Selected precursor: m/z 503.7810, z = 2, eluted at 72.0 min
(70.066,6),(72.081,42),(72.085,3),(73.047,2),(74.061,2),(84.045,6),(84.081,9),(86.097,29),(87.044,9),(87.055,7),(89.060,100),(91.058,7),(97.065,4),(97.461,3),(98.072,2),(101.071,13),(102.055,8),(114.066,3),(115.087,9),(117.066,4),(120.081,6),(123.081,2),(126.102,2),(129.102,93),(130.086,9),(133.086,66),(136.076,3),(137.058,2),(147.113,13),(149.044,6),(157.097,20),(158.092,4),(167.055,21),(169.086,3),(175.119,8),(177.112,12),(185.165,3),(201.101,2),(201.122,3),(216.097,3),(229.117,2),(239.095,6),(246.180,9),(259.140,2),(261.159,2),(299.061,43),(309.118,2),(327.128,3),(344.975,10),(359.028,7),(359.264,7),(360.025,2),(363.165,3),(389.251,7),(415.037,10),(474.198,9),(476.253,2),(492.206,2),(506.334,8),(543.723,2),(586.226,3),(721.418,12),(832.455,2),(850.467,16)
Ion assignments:
129.102,a2
72.081,Imm-V
86.097,Imm-L/I
157.097,b2
850.467,y7
101.071,Imm-Q
147.113,y1
721.418,y6
130.086,y1-17
246.180,y2
84.081,Imm-K-17
102.055,Imm-E
506.334,y4
359.264,y3
84.045,Imm-E-18
120.081,Imm-F
363.165,internal SQF
492.206,internal ESQF
832.455,y7-18
476.253,internal SQFL
Proposed peptides:
1) GVESQFLVK, probability 99%
Modified residues: none
Formula: C46H75N11O14
Cleavages seen: 6 of 8
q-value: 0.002
Neutral mass: 1005.547 Da
Stretches of unproven order: G1-V2, S4-Q5

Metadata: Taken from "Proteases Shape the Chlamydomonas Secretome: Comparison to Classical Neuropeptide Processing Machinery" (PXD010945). The analysed material came from Chlamydomonas reinhardtii. The protease used was trypsin. Mass spectrometer: Orbitrap Fusion.